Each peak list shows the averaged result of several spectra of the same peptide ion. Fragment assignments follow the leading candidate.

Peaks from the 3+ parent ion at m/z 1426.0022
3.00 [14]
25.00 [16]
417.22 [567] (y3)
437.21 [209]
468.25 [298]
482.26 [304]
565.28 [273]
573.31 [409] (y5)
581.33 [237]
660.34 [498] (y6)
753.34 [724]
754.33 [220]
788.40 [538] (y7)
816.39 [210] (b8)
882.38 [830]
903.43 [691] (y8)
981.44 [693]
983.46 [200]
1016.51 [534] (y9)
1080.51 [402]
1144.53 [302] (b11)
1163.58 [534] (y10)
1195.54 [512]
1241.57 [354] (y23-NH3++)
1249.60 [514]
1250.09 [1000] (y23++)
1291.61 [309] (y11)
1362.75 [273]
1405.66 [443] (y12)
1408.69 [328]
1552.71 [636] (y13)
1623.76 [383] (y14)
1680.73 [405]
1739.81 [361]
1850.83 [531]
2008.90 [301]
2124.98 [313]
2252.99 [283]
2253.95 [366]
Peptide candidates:
* NASLGEMITNLSGM[Oxidation]GVSVPN[Deamidated]GFATTADAFNQFLDQSGVNQR (fairly high, 85%)
* something else (very low, 15%)
Monoisotopic mass: 4274.9849 Da; Organism: Escherichia coli

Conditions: The sample under study is from Escherichia coli. MS2 fragmentation method: HCD.